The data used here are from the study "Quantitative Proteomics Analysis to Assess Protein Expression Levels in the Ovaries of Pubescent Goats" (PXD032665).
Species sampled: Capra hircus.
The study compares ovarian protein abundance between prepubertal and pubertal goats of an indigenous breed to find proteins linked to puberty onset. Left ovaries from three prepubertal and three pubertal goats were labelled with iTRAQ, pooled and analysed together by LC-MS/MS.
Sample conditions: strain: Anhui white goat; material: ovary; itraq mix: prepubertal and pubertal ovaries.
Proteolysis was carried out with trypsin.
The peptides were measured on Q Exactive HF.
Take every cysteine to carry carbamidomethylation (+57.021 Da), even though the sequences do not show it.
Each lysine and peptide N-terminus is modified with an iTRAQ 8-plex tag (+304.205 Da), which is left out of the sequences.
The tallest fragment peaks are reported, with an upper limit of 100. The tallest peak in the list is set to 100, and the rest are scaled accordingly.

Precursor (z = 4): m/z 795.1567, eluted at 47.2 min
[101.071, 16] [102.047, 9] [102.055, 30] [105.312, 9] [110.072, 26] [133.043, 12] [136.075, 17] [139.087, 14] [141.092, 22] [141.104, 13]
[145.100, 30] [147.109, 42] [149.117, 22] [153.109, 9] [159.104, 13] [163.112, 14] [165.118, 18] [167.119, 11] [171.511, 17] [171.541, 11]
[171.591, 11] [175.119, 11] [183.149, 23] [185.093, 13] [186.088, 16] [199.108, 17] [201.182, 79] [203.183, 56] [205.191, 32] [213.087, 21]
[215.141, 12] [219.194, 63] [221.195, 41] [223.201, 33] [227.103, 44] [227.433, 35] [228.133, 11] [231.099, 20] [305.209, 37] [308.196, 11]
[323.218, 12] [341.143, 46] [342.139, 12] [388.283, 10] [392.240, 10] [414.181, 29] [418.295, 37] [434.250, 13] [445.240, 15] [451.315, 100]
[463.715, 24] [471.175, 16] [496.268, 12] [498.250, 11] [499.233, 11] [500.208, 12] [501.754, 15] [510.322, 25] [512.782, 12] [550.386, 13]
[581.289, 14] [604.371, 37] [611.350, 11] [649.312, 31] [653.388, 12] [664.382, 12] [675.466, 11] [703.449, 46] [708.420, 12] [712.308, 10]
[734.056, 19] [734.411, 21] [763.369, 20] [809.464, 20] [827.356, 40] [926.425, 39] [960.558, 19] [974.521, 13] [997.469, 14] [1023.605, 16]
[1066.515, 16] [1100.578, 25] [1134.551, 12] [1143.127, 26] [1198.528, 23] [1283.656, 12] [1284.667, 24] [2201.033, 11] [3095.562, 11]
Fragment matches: y1 at 451.32 | y3 at 708.42 | y4 at 809.46 | y6 at 1023.61 | b1 at 434.25 | b2 at 581.29 | b4 at 827.36 | b5 at 926.43 | b6 at 997.47 | b8 at 1198.53 | Imm-Q at 101.07 | Imm-E at 102.06 | tag ion at 305.21
Top candidate: EM(+15.99)MDVASNVLVQGTETETLTQEK (0.85); or none of these (0.15)
Elemental formula: C119[13C]14H225N33[15N]2O49S2
Neutral mass: 3176.598 Da